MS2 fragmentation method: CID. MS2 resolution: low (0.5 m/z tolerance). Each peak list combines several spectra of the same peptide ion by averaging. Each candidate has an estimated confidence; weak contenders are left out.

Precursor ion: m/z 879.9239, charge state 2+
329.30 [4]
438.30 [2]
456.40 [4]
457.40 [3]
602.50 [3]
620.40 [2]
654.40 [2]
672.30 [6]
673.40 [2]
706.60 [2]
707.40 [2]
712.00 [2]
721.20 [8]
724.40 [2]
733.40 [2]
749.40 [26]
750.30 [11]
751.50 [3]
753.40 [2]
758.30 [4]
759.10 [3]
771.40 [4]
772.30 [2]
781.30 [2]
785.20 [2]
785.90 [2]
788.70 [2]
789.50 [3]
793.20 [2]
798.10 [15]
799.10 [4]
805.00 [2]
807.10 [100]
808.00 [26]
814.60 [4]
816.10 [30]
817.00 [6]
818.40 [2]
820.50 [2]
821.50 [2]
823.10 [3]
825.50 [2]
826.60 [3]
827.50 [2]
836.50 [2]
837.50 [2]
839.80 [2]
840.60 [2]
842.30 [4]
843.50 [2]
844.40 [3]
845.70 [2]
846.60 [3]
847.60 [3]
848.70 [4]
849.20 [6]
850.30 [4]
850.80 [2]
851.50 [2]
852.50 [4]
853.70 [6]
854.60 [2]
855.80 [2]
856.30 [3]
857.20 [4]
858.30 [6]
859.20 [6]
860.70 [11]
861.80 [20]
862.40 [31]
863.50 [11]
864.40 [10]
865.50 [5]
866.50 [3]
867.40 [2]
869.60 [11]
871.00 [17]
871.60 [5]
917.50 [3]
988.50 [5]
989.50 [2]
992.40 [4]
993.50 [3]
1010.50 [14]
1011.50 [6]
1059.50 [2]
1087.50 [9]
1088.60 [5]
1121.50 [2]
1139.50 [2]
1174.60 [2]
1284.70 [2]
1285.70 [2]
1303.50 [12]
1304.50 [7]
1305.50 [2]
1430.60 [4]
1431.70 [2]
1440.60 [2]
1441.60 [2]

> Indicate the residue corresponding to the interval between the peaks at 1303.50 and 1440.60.
Gap of 137.10 observed, consistent with residue mass 137.06 for histidine (H).

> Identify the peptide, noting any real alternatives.
GRDKYEPAAVSEHGDK (99%)

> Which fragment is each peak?
672.30 y6, 771.40 y7, 1010.50 y10, 1430.60 y13, 329.30 b3, 620.40 b5, 749.40 b6, 917.50 b8, 988.50 b9, 1087.50 b10, 1174.60 b11, 1303.50 b12, 1440.60 b13, 807.10 b15(2+), 438.30 y4-H2O, 992.40 y10-H2O, 1121.50 y11-H2O, 798.10 b15-H2O(2+), 818.40 a7, 721.20 b13(2+) or a6, 871.00 parent-H2O(2+), 673.40 y6 M+1, 750.30 b6 M+1, 772.30 y7 M+1, 989.50 b9 M+1, 1011.50 y10 M+1, 1088.60 b10 M+1, 1304.50 b12 M+1, 1431.70 y13 M+1, 1441.60 b13 M+1

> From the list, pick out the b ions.
b3, b5, b6, b8, b9, b10, b11, b12, b13 and b15.

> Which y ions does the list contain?
y6, y7, y10 and y13.

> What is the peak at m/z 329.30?
m/z 329.30 is assigned as b3, that is, the first 3 residues (GRD), charge 1+.

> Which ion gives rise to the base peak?
The identity of the m/z 807.10 peak is b15(2+): the first 15 residues (GRDKYEPAAVSEHGD), charge 2+.